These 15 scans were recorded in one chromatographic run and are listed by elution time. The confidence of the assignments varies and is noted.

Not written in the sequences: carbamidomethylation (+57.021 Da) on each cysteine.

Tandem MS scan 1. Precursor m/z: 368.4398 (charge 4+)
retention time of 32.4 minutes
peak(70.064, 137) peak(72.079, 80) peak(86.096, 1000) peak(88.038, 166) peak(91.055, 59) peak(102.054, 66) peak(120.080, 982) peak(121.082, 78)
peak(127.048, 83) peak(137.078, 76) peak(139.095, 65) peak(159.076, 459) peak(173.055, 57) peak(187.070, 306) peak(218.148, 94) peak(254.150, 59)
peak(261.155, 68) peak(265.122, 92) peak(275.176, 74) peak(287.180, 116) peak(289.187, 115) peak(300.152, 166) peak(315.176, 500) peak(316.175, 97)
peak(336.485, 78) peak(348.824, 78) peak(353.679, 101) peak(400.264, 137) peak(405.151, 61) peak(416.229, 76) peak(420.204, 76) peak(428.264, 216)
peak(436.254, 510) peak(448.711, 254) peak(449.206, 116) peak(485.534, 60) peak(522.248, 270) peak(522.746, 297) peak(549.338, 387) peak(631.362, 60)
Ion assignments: 420.204 y6++ | 448.711 y7++ +G | 522.248 y8++ +F | 315.176 b3+ +RSA | 428.264 b4+ +L | 353.679 y5-H2O++ | 287.180 a3+ | 159.076 internal-SA | 86.096 imm L/I | 120.080 imm F | 121.082 imm F iso1 | 522.746 y8++ iso1
Best hit: RSALFGDEEYRK, probability 90%
Modifications: none
Mass error: +2.6 ppm
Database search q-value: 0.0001

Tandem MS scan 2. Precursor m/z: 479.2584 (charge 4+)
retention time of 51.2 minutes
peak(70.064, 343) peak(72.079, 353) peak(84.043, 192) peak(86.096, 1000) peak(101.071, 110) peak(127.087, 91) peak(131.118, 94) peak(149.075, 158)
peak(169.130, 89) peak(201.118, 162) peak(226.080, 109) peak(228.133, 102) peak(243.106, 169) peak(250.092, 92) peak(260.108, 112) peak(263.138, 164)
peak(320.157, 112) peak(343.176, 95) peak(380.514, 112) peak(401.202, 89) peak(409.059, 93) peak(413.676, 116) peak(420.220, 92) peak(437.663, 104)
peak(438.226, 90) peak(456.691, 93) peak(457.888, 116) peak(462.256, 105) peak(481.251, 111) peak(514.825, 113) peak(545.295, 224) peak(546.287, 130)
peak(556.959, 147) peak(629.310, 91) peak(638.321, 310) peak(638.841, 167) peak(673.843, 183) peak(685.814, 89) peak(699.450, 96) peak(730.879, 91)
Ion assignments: 545.295 y9++ | 638.321 y11++ +GE | 673.843 y12++ +A | 228.133 b2+ +IN | 629.310 y11-H2O++ | 438.226 b4-NH3+ | 243.106 internal-NQ | 70.064 imm P | 72.079 imm V | 84.043 imm E-H2O | 86.096 imm L/I | 101.071 imm Q
Best hit: INQVLAGEFRPVGDDRK, probability 90%
Modifications: none
Mass error: -3.9 ppm
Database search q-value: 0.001

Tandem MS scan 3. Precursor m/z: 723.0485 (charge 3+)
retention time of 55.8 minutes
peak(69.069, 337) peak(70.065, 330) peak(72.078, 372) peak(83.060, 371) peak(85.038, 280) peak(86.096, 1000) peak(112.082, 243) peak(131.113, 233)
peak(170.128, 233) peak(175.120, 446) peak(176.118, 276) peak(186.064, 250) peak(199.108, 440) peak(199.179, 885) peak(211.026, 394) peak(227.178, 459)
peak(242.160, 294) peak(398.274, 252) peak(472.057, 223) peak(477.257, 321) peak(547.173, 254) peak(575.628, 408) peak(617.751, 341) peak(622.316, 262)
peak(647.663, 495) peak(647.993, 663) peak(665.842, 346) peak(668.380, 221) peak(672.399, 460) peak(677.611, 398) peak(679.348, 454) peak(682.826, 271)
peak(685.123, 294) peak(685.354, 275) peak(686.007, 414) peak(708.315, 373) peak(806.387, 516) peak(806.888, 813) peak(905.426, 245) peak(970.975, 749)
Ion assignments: 175.120 y1+ +R | 622.316 y11++ | 665.842 y12++ +S | 806.387 y15++ +GSH | 970.975 y18++ +SEL | 227.178 b2+ +IL | 199.179 a2+ | 70.065 imm P | 86.096 imm L/I | 806.888 y15++ iso1
Best hit: ILSELGSHSSALSLNDRPDR, probability 90%
Modifications: none
Mass error: +9.6 ppm
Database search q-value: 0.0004

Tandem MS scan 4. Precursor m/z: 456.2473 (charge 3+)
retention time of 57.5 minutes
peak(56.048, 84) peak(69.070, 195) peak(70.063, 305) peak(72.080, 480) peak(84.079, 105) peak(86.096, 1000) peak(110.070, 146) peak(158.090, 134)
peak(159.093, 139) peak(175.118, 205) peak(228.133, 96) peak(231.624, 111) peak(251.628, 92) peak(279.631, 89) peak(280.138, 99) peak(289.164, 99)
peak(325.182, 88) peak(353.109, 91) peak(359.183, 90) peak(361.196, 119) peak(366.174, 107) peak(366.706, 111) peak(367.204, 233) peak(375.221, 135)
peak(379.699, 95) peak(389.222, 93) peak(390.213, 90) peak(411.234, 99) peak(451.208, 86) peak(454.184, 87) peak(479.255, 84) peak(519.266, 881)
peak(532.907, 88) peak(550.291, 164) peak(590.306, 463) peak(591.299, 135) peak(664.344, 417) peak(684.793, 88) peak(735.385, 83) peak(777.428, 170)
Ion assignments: 175.118 y1+ +R | 361.196 y2+ +W | 231.624 y3++ +T | 519.266 y4+ +G | 590.306 y5+ +A | 366.174 b3+ +IDH | 479.255 b4+ +L | 550.291 b5+ +A | 664.344 b6+ +N | 777.428 b7+ +I | 389.222 b7++ | 158.090 y1-NH3+ | 251.628 y4-NH3++ | 228.133 internal-NI | 86.096 imm L/I | 110.070 imm H | 159.093 imm W
Best hit: IDHLANIAGTWR, probability 99%
Modifications: none
Mass error: +3.5 ppm
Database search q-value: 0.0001

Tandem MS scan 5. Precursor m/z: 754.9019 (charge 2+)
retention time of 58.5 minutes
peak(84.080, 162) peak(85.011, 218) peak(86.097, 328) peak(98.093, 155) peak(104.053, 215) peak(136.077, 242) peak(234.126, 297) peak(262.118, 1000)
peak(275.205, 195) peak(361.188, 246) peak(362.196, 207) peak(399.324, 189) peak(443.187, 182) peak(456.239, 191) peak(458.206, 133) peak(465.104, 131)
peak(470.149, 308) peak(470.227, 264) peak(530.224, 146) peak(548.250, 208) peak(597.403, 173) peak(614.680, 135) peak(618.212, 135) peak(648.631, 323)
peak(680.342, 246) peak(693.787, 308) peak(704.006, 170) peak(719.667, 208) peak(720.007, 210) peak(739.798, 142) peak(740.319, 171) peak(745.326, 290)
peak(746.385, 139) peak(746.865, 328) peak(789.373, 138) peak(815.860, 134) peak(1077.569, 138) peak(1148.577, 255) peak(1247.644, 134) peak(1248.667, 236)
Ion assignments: 275.205 y2+ +KK | 1077.569 y9+ | 1148.577 y10+ +A | 1247.644 y11+ +V | 262.118 b2+ +NF | 361.188 b3+ +V | 530.224 b5-NH3+ | 234.126 a2+ | 746.385 p-NH3++ | 84.080 imm K-NH3 | 86.097 imm L/I | 104.053 imm M
Best hit: NFVADMSVEQLKK, probability 90%
Modifications: none
Mass error: +12.4 ppm
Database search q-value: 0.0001

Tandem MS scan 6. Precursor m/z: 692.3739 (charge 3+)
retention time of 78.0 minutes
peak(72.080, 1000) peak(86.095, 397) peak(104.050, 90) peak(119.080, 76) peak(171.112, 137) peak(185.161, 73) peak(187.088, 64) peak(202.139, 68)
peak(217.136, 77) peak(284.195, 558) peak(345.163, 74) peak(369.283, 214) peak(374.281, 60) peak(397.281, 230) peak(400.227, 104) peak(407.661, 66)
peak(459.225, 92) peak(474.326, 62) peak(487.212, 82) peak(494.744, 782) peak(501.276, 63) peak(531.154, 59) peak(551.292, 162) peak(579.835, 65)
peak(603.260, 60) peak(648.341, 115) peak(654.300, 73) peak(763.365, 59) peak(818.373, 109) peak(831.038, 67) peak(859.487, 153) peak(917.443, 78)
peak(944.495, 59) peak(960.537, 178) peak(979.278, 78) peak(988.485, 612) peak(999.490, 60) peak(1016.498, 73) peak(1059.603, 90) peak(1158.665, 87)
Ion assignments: 474.326 y4+ | 859.487 y8+ | 960.537 y9+ +T | 1059.603 y10+ +V | 1158.665 y11+ +V | 579.835 y11++ | 459.225 b4+ | 818.373 b8+ | 917.443 b9+ +V | 1016.498 b10+ +V | 999.490 b10-NH3+ | 217.136 a2+ | 72.080 imm V | 86.095 imm L/I | 104.050 imm M
Best hit: MLVDSSGQVVVTNDGVTILK, probability 90%
Modifications: none
Mass error: +0.9 ppm
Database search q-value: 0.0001
Probably co-isolated: LGLLPQDFTPAGR, 2+, precursor 692.88. Ions: 171.112 b2+ | 284.195 b3+ | 397.281 b4+ | 400.227 y4+ | 501.276 y5+ | 648.341 y6+ | 988.485 y9+

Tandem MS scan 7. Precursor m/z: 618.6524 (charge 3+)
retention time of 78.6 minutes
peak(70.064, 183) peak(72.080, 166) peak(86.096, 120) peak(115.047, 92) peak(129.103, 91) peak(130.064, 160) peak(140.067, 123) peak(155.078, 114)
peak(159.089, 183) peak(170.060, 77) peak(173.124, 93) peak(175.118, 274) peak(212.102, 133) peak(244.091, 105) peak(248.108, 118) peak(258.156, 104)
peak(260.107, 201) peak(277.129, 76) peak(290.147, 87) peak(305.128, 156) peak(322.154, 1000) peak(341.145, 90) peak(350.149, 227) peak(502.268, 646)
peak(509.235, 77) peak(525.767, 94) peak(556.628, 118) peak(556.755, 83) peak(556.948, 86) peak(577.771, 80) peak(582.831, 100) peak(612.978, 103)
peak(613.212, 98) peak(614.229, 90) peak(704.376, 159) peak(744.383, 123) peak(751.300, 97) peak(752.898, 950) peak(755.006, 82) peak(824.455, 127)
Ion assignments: 175.118 y1+ +R | 290.147 y2+ +D | 582.831 y10++ | 704.376 y13++ +GGE | 752.898 y14++ +P | 502.268 y14+++ | 350.149 b2+ +WY | 744.383 y14-NH3++ | 322.154 a2+ | 612.978 p-NH3+++ | 212.102 internal-PGG | 244.091 internal-GGE | 341.145 internal-PGGE | 70.064 imm P | 72.080 imm V | 86.096 imm L/I | 159.089 imm W
Best hit: WYPGGELNIAHNVLDR, probability 90%
Modifications: none
Mass error: +7.2 ppm
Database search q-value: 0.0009

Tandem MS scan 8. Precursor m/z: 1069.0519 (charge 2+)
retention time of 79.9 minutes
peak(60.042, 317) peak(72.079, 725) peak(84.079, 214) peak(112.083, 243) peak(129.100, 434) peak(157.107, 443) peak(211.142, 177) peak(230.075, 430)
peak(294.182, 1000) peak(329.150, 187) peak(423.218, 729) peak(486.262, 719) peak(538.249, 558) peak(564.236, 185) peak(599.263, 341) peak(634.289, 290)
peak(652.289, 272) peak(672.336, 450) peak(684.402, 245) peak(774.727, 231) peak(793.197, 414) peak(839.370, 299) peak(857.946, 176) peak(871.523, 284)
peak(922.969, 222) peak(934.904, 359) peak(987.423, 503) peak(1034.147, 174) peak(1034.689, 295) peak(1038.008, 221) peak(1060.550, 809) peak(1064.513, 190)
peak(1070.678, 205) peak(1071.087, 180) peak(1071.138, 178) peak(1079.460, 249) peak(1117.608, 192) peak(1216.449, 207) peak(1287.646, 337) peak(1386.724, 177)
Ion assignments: 294.182 y2+ +FK | 423.218 y3+ +E | 538.249 y4+ +D | 652.289 y5+ +N | 486.262 b4+ | 1287.646 b12+ | 1386.724 b13+ +V | 857.946 b16++ +VND | 129.100 y1-H2O+ | 634.289 y5-H2O+ | 1060.550 p-NH3++ | 230.075 internal-ND | 72.079 imm V | 84.079 imm K-NH3
Best hit: RVETPVFTSVGNVVNDEFK, probability 90%
Modifications: none
Mass error: +1.9 ppm
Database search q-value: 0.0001

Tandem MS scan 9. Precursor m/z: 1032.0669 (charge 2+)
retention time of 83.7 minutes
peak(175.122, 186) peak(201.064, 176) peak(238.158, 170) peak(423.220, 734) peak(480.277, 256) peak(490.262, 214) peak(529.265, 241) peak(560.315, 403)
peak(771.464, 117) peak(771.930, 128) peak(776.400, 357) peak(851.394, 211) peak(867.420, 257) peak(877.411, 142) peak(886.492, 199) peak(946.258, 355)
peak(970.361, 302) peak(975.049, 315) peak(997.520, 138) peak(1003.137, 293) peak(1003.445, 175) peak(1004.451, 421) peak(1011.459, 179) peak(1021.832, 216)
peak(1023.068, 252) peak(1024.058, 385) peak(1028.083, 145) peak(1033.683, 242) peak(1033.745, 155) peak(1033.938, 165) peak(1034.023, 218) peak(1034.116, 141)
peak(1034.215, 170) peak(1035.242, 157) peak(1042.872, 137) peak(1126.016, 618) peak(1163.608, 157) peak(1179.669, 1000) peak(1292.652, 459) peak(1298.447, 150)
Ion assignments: 175.122 y1+ +R | 771.464 y7+ | 886.492 y8+ +D | 1179.669 y11+ +PPV | 1292.652 b12+ | 867.420 b8-NH3+ | 1023.068 p-H2O++
Best hit: DLNSQGLRPPVDVLPSLSR, probability 60%

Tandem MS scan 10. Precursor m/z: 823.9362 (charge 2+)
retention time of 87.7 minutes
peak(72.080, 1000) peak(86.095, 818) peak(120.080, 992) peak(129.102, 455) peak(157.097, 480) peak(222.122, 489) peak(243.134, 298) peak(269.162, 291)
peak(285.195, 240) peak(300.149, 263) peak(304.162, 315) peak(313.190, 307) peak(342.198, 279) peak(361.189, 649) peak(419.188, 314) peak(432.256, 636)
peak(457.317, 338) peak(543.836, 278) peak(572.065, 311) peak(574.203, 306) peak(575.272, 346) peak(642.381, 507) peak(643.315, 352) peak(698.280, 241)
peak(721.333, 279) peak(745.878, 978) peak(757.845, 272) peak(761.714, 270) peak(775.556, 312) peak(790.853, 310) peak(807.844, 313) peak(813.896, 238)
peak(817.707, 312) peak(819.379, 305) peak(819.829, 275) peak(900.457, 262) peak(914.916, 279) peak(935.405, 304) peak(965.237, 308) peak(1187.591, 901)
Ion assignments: 642.381 y6+ | 1187.591 y11+ | 745.878 y14++ +FGV | 157.097 b2+ +GV | 304.162 b3+ +F | 361.189 b4+ +G | 575.272 b6+ +VD | 129.102 a2+ | 419.188 internal-FGVD | 72.080 imm V | 86.095 imm L/I | 120.080 imm F
Best hit: GVFGVDGEMIDAPLVK, probability 90%
Modifications: none
Mass error: +11.7 ppm
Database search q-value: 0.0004

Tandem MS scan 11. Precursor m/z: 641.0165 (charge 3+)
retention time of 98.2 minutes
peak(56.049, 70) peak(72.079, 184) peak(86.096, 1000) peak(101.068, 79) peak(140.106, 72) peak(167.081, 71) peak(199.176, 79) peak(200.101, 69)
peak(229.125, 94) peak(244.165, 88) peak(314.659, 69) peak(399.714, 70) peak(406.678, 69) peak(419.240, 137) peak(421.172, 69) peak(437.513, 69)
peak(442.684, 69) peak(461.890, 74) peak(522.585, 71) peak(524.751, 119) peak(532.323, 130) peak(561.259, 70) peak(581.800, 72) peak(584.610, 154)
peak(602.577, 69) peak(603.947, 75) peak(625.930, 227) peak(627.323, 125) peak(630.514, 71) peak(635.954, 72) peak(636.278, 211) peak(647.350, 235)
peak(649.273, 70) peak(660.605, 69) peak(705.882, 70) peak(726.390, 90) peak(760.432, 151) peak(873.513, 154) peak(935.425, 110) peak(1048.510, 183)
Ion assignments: 419.240 y3+ +FPR | 532.323 y4+ +I | 647.350 y5+ +D | 760.432 y6+ +I | 873.513 y7+ +I | 935.425 b10+ | 1048.510 b11+ +I | 524.751 b11++ | 86.096 imm L/I
Best hit: GSGPLHADEAIIIDIFPR, probability 90%
Modifications: none
Mass error: +8.9 ppm
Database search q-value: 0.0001

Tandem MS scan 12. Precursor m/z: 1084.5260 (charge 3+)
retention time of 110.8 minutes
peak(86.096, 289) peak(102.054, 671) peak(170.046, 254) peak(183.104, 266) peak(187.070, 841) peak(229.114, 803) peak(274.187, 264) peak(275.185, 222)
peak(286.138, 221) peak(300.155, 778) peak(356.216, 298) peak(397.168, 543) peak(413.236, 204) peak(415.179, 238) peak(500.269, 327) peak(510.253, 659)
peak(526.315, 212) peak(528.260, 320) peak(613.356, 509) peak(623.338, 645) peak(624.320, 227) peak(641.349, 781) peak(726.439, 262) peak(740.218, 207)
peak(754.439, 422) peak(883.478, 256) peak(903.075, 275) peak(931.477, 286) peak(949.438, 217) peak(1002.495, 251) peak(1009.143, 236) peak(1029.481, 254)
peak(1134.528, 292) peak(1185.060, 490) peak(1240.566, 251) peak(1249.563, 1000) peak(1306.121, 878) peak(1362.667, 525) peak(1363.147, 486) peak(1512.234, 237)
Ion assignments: 274.187 y2+ +VR | 1134.528 y19++ | 1185.060 y20++ +T | 1249.563 y21++ +E | 1306.121 y22++ +I | 1362.667 y23++ +L | 1512.234 y26++ +GEL | 229.114 b2+ +EV | 286.138 b3+ +G | 415.179 b4+ +E | 528.260 b5+ +L | 641.349 b6+ +L | 754.439 b7+ +I | 883.478 b8+ +E | 1240.566 y21-H2O++ | 397.168 b4-H2O+ | 510.253 b5-H2O+ | 623.338 b6-H2O+ | 102.054 a1+ | 500.269 a5+ | 613.356 a6+ | 726.439 a7+ | 187.070 internal-GE | 300.155 internal-GEL | 356.216 internal-ELL | 413.236 internal-GELL | 86.096 imm L/I
Best hit: EVGELLIETDYESAQEDLEEKVESLEVR, probability 90%
Modifications: none
Mass error: -1.7 ppm
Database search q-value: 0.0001

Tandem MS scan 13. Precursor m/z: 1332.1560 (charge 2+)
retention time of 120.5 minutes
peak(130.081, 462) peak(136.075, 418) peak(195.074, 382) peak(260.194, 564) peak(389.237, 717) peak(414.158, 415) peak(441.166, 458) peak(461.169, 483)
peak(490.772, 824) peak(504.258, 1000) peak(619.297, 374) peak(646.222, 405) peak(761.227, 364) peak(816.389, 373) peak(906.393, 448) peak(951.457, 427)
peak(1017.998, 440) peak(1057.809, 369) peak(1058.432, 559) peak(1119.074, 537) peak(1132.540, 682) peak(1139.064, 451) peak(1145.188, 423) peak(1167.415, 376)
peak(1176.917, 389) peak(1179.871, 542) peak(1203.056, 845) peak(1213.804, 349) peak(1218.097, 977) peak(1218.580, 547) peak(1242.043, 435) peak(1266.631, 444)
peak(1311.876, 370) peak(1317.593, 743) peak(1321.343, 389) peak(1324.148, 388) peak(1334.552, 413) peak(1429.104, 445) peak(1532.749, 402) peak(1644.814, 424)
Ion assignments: 260.194 y2+ +LK | 389.237 y3+ +E | 504.258 y4+ +D | 619.297 y5+ +D | 1644.814 y14+ | 1139.064 y20++ | 1218.097 y22++ +AS | 906.393 b9+ | 1132.540 b11+ +LI | 1532.749 b15+ | 1266.631 y23-H2O++
Best hit: LDASDAGEFLITLGEQLRDDDELK, probability 90%
Modifications: none
Mass error: +0.0 ppm
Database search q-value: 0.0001

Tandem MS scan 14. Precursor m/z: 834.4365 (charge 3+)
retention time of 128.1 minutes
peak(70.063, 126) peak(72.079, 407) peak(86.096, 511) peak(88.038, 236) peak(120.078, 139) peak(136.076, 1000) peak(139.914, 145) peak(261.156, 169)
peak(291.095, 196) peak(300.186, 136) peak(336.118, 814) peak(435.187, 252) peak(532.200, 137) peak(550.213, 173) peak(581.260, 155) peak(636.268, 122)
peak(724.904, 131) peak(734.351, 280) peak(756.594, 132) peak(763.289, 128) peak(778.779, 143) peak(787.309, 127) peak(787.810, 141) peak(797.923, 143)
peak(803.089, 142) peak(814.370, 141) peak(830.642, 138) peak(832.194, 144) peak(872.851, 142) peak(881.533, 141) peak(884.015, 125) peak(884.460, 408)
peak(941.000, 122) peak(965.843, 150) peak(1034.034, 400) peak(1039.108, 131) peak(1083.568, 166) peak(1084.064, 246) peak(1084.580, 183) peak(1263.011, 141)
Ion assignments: 261.156 y3+ +GGK | 884.460 y18++ | 941.000 y19++ +L | 1034.034 y21++ +DA | 1083.568 y22++ +V | 336.118 b3+ +DGY | 435.187 b4+ +V | 550.213 b5+ +D | 532.200 b5-H2O+ | 88.038 a1+ | 72.079 imm V | 86.096 imm L/I | 136.076 imm Y | 1084.064 y22++ iso1
Best hit: DGYVDALVTTGANLTHDAIEAIGGK, probability 90%
Modifications: none
Mass error: +17.2 ppm
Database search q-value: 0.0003

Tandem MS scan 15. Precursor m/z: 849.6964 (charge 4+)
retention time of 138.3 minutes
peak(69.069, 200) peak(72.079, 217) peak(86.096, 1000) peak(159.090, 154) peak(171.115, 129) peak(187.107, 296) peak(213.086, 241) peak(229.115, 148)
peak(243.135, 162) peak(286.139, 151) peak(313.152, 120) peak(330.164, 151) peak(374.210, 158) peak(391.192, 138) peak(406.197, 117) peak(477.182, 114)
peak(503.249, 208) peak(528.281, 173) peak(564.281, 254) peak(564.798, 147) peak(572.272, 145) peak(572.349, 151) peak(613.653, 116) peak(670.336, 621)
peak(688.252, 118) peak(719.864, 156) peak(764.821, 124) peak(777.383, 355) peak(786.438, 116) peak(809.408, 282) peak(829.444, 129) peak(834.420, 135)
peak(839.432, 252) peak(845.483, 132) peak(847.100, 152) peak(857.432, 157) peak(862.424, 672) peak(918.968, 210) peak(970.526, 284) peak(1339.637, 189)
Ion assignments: 572.349 y5+ | 786.438 y7+ +VD | 564.281 y10++ +PDE | 1339.637 y12+ +PD | 670.336 y12++ | 719.864 y13++ +V | 777.383 y14++ +D | 862.424 y16++ +GL | 918.968 y17++ +L | 809.408 y22+++ | 847.100 y23+++ +I | 229.115 b2+ +VE | 528.281 b4+ +WL | 857.432 b7+ +ETV | 970.526 b8+ +I | 839.432 b7-H2O+ | 829.444 a7+ | 213.086 internal-PD | 243.135 internal-LE | 286.139 internal-GLD | 330.164 internal-ETV | 406.197 internal-YLE | 503.249 internal-PYLE | 72.079 imm V | 86.096 imm L/I | 159.090 imm W
Best hit: VEWLETVIPYLESLGLDVPDPDEVDKPTAR, probability 90%
Modifications: none
Mass error: +11.2 ppm
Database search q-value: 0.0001

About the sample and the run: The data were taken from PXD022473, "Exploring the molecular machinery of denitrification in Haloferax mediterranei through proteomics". The sample under study is from Haloferax mediterranei ATCC 33500. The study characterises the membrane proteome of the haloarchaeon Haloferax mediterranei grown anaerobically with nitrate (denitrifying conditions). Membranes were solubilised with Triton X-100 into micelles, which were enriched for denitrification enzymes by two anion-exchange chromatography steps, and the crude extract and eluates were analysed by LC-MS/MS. Sample details: strain: R-4 (ATCC 33500); material: membrane fraction (detergent micelles); genotype: wild type; treatment: anaerobic with 50 mM nitrate (denitrifying); time: 6 days anaerobic incubation; medium: 20% salt water with 0.5% yeast extract; extract: Triton X-100 solubilised membrane proteins; method: reversed-phase peptide LC, positive ESI QTOF, Auto MS/MS. Enzyme used for proteolysis: trypsin. Spectra were acquired by CID fragmentation.